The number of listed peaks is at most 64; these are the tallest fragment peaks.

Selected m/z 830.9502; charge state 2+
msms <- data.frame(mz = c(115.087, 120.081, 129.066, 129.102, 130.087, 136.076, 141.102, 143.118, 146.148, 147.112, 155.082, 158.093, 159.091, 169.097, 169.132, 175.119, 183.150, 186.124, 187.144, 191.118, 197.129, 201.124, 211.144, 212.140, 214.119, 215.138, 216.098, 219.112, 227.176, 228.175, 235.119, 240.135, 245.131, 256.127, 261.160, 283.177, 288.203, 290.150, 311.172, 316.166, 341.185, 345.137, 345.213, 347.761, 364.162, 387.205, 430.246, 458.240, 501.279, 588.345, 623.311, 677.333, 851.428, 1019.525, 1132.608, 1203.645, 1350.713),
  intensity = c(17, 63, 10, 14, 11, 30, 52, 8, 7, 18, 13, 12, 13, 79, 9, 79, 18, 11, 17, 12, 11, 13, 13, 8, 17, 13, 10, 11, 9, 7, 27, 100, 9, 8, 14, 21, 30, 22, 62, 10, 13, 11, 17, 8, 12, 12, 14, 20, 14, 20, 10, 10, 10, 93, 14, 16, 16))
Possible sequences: {"PAAAFALPAPHEAELR": 0.99}
Modifications: none; Chemical formula: C76H117N21O21; Precursor mass error: +7.6 ppm; Bonds covered: 9 of 15; Source protein: MYND-type domain-containing protein (CHLRE_02g087000v5, A0A2K3E0Z5); Taxon: Chlamydomonas reinhardtii; Neutral mass: 1659.886 Da; Stretches of unproven order: P1-A2, P8-A9, P10-E14
Identified fragments: 120.081 immonium F; 141.102 a2; 158.093 y1-NH3; 169.097 b2; 175.119 y1; 183.150 int. LP-CO; 191.118 int. AF-CO; 211.144 int. LP; 212.140 a3; 214.119 int. AAA; 219.112 int. AF; 235.119 int. PH; 240.135 b3; 283.177 a4; 288.203 y2; 290.150 int. AAF; 311.172 b4; 364.162 int. PHE; 430.246 a5; 458.240 b5; 851.428 y7; 1019.525 y9; 1132.608 y10; 1203.645 y11; 1350.713 y12

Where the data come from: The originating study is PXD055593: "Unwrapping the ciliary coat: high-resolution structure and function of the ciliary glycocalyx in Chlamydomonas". The sample material stems from Chlamydomonas reinhardtii. Experimental condition: strain: M32; genotype: wild type; material: isolated cilia. The digesting enzyme was trypsin. Instrument: Q Exactive HF (fragmentation by HCD).